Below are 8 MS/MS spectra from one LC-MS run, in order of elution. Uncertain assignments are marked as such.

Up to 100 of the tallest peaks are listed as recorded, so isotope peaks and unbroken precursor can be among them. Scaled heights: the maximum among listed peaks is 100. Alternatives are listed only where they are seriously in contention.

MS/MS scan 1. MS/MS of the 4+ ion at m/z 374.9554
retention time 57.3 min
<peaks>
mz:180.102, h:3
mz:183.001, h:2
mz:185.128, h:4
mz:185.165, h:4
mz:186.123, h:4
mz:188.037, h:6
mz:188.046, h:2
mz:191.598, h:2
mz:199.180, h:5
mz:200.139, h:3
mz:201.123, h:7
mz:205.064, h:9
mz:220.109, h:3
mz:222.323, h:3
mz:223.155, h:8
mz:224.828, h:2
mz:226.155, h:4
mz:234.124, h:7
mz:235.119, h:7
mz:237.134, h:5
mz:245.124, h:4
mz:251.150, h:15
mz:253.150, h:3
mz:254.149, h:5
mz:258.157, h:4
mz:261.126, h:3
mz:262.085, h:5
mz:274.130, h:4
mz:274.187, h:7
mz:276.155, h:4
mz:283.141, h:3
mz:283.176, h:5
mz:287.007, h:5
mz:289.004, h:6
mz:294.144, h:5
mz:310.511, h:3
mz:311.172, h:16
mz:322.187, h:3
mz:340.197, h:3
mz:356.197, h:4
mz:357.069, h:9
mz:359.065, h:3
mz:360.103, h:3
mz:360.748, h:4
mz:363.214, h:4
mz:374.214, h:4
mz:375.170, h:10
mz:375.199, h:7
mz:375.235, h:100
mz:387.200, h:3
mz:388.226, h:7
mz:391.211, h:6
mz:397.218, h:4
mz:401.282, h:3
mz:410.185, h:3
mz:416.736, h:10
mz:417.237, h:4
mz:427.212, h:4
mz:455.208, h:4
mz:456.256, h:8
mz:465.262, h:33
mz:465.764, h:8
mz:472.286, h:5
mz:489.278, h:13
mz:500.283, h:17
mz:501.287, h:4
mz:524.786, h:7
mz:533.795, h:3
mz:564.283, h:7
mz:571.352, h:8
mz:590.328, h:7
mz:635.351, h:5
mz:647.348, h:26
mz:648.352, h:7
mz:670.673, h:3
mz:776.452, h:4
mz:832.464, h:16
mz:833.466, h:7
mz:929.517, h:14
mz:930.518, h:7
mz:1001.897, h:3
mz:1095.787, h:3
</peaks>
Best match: LGM[Oxidation]LHPGKGTNTVR - firm
Modifications: oxidation on M3
Matched intensity: 35%
Protein match: Peroxiredoxin (CT1747, Q8KBN8)
Residues: 106-119
Organism: Chlorobaculum tepidum
Residues whose order the peaks leave open: L1-L4, N11-T12, V13-R14
Peak identities: 465.262 y9++, 647.348 y6, 832.464 y8, 929.517 y9, 489.278 y4, 416.736 y8++, 456.256 y9-H2O++, 465.764 y9++ isotope, 590.328 y5, 833.466 y8 isotope, 648.352 y6 isotope, 274.187 y2, 524.786 y10-H2O++, 930.518 y9 isotope, 388.226 y7++, 254.149 b3-CH4SO, 283.176 int(PGK), 417.237 y8++ isotope, 356.197 y10+++, 455.208 int(GM[Oxidation]LH), 533.795 y10++, 310.511 y9+++, 340.197 int(PGKG)

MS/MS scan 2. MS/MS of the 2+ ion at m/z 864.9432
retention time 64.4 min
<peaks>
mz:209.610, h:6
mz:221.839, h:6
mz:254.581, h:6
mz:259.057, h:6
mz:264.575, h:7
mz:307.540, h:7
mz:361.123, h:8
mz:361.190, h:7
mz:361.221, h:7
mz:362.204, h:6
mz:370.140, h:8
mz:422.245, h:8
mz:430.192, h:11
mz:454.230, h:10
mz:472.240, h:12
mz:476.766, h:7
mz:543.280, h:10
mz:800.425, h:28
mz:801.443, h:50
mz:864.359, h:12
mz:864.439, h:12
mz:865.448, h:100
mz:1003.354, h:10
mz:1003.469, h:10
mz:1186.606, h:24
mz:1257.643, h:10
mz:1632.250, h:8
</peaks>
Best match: DDKIAPAAETAASNGAVK - tentative
Peak identities: 800.425 y9-H2O, 1186.606 y13, 472.240 b4, 1257.643 y14, 543.280 b5, 454.230 b4-H2O

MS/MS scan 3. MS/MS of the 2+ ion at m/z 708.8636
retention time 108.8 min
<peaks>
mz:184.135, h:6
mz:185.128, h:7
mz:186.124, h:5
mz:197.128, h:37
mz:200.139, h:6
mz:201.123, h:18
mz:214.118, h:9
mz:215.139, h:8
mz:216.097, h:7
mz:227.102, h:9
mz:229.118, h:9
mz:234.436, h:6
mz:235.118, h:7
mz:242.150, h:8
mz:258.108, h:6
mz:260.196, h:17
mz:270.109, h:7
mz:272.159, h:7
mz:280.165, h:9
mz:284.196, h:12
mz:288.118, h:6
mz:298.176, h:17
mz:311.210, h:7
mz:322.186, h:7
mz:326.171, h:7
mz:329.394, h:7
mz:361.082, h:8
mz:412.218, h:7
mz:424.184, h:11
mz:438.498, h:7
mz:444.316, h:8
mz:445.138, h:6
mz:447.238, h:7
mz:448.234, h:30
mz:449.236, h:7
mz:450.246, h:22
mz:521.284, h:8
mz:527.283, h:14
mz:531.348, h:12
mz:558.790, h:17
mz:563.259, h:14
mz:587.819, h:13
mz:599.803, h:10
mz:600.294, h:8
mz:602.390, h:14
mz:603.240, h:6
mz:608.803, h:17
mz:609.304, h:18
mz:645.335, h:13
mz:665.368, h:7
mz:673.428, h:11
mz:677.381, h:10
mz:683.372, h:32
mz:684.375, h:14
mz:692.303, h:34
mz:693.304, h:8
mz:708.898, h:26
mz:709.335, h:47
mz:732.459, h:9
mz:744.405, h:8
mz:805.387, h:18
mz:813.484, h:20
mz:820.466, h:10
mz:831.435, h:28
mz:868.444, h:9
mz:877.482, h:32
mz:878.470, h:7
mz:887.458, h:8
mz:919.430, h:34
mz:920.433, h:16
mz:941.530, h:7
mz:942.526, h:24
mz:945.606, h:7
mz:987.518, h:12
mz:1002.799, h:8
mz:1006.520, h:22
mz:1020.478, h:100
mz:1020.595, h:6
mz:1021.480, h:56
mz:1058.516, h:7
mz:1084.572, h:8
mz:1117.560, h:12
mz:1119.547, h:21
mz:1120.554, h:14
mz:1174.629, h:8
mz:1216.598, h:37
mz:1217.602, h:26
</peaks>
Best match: SIPVTNIEDAAMR - firm
Modifications: none
Matched intensity: 41%
Protein match: histidine kinase (CT0658, Q8KEM9)
Residues: 98-110
Organism: Chlorobaculum tepidum
Residues whose order the peaks leave open: S1-I2, A10-R13
Peak identities: 1020.478 y9, 1021.480 y9 isotope, 1216.598 y11, 919.430 y8, 692.303 y6, 448.234 y4, 1217.602 y11 isotope, 1119.547 y10, 609.304 y11++ isotope, 201.123 b2, 805.387 y7, 298.176 b3, 608.803 y11++, 920.433 y8 isotope, 1120.554 y10 isotope, 563.259 y5, 599.803 y11-H2O++, 280.165 b3-H2O, 600.294 y11-NH3++, 693.304 y6 isotope, 449.236 y4 isotope, 412.218 int(PVTN), 258.108 int(DAA)
Probably mixed in: LGLQEGM[Oxidation]AASAIIK, charge 2, m/z 709.39; its peaks: 260.196 y2, 284.196 b3, 444.316 y4, 531.348 y5, 602.390 y6, 673.428 y7, 877.482 y9, 1006.520 y10

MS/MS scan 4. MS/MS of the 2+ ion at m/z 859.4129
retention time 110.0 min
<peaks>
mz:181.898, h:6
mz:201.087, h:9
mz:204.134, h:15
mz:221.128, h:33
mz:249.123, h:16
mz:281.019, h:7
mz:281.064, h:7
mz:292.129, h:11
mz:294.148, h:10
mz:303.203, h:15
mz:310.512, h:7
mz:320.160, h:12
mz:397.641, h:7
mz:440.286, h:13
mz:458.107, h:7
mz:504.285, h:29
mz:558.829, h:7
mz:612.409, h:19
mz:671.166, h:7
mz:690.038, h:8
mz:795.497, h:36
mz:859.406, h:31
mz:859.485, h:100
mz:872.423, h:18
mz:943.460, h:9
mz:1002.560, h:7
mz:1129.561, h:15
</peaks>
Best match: TFAEEYM[Oxidation]AM[Oxidation]PVIVGK - good
Modifications: oxidation on M7 and oxidation on M9
Matched intensity: 24%
Protein match: Proline--tRNA ligase (proS, Q8KCD1)
Residues: 182-196
Organism: Chlorobaculum tepidum
Residues whose order the peaks leave open: T1-F2, E4-M9, P10-I12, G14-K15
Peak identities: 221.128 a2, 612.409 y6, 249.123 b2, 303.203 y3, 204.134 y2, 320.160 b3

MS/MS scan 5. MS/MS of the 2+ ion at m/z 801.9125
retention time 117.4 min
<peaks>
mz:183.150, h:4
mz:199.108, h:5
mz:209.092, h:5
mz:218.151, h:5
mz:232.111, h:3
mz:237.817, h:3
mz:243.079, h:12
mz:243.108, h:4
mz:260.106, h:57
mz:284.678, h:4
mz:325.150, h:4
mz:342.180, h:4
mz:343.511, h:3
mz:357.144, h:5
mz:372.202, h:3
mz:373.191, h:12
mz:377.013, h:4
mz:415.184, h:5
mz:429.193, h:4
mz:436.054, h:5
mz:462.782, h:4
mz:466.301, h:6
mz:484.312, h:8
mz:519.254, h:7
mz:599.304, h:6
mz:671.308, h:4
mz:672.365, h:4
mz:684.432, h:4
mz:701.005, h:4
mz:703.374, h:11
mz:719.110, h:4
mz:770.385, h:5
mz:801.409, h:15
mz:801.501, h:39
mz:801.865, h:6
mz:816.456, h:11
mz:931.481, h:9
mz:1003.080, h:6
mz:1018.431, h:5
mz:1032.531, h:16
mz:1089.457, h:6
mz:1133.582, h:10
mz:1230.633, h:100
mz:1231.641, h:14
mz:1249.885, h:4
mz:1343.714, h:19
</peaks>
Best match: MQLPTTDIAIQTDR - firm
Modifications: none
Matched intensity: 63%
Protein match: ABC-type drug export system, ATP-binding protein (CT0184, Q8KFY6)
Residues: 1-14
Organism: Chlorobaculum tepidum
Residues whose order the peaks leave open: M1-Q2, A9-I10, Q11-R14
Peak identities: 1230.633 y11, 260.106 b2, 1343.714 y12, 1032.531 y9, 1231.641 y11 isotope, 243.079 b2-NH3, 373.191 b3, 816.456 y7, 703.374 y6, 1133.582 y10, 931.481 y8, 519.254 y4, 599.304 int(PTTDIA), 199.108 int(PT), 415.184 int(PTTD), 672.365 y12++, 232.111 a2

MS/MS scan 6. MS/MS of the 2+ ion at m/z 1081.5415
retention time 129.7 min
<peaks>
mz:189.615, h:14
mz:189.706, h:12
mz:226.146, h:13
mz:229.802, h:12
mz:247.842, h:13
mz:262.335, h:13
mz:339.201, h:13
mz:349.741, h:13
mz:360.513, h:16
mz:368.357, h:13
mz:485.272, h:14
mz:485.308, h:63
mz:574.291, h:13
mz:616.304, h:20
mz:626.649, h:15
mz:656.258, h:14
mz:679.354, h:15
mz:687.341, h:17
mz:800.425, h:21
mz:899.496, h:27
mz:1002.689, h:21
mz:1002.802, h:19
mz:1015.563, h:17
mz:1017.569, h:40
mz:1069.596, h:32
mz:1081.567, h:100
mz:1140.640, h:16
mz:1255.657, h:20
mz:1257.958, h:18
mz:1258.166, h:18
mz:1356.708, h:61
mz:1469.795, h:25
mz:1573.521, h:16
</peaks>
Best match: FSAGSNEITDAGLVIAGTGPER - good
Modifications: none
Matched intensity: 32%
Protein match: Glycosyl transferase (CT0225, Q8KFU6)
Residues: 179-200
Organism: Chlorobaculum tepidum
Residues whose order the peaks leave open: F1-E7, G12-L13, G17-R22
Peak identities: 1356.708 y14, 1069.596 y11, 899.496 y9, 1469.795 y15, 800.425 y8, 616.304 y6, 1255.657 y13, 687.341 y7, 1140.640 y12

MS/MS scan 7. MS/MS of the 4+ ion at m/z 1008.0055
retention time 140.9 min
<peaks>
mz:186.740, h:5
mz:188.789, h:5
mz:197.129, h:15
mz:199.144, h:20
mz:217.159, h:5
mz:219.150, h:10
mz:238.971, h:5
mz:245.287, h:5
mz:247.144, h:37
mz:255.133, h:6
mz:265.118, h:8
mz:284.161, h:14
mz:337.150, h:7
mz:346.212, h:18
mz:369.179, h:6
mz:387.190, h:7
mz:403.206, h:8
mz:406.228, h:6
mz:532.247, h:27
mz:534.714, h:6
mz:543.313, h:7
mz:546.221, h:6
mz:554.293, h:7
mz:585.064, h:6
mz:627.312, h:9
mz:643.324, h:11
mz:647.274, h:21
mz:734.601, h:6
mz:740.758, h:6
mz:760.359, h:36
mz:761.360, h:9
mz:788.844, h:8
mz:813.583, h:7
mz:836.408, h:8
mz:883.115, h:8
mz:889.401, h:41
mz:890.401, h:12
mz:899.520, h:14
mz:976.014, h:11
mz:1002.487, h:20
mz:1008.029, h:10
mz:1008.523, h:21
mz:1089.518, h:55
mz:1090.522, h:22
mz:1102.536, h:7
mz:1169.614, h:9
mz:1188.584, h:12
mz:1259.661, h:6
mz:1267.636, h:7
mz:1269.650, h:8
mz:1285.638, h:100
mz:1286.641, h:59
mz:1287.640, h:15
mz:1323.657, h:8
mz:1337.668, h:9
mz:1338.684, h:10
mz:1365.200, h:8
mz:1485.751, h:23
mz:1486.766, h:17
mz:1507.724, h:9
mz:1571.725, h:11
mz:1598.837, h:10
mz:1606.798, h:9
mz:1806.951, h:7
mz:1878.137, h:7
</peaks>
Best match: VVENGQVTDKVVM[Oxidation]LSAEDEENKITVPVSIELDENNR - good
Modifications: oxidation on M13
Matched intensity: 61%
Protein match: DNA-directed RNA polymerase subunit beta (rpoB, Q8KG15)
Residues: 581-616
Organism: Chlorobaculum tepidum
Residues whose order the peaks leave open: E3-Q6, V7-V11, V12-K22, T24-V25, N34-R36
Peak identities: 1285.638 y11, 1286.641 y11 isotope, 1089.518 y9, 889.401 y7, 760.359 y6, 532.247 y4, 1485.751 y13, 1090.522 y9 isotope, 647.274 y5, 1002.487 y8, 199.144 b2, 1486.766 y13 isotope, 1287.640 y11 2nd isotope, 197.129 int(VP), 284.161 int(PVS), 890.401 y7 isotope, 1188.584 y10, 643.324 y11++, 1598.837 y14, 761.360 y6 isotope, 1169.614 b11, 627.312 b6, 403.206 y3, 1267.636 y11-H2O

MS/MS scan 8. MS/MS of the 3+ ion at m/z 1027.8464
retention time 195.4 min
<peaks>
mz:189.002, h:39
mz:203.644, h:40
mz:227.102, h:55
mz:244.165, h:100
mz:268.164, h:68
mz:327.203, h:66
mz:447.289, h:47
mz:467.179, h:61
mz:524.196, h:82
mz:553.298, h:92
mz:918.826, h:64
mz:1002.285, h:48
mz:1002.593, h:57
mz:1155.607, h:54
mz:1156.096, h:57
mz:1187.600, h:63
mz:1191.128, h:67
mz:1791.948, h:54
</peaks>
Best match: [Gln->pyro-Glu]-QEEPGLASALTDLLAGRFPESWLPEM[Oxidation]PK - tentative
Peak identities: 244.165 y2, 553.298 y5-CH4SO, 524.196 b5, 268.164 int(PGL), 327.203 y3-CH4SO, 1187.600 y21++, 467.179 b4, 1155.607 y21-CH4SO++

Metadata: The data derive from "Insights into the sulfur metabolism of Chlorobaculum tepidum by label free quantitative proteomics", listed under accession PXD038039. The sample derives from Chlorobaculum tepidum TLS. The sample: material: whole cell lysate; time: 40 hours post incubation. The protease here was trypsin. The fragments were produced by HCD.